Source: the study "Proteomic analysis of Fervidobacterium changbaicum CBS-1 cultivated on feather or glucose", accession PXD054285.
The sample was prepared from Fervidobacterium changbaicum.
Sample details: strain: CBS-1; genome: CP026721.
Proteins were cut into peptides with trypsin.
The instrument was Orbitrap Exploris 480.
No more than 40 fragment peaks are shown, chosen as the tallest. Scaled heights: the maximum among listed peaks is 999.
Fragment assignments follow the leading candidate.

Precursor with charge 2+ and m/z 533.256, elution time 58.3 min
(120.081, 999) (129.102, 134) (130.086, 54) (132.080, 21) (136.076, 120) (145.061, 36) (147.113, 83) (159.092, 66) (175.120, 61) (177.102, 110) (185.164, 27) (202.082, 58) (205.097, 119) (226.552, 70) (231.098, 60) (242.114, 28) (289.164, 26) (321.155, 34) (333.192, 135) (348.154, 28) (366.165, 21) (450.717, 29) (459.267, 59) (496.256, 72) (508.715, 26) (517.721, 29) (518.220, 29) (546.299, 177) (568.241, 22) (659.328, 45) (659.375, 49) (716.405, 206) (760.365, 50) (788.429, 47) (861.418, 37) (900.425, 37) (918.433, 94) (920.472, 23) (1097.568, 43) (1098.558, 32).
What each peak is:
y1 +K	147.113
y2 +W	333.192
y3 +Y	496.256
y5 +TY	760.365
y6 +T	861.418
y7 +G	918.433
b2 +FG	205.097
y1-H2O	129.102
y1-NH3	130.086
y7-H2O	900.425
y7-H2O 2+	450.717
a2	177.102
internal-TTY-H2O	348.154
internal-TTY	366.165
immonium F	120.081
immonium Y	136.076
immonium W	159.092
Ranking:
1) FGTTYYWK (99%)
Molecular formula: C54H68N10O13 | Theoretical neutral mass: 1064.4967 Da | Intensity explained: 64% | Organism: Fervidobacterium changbaicum | Precursor neutral mass: 1064.497 Da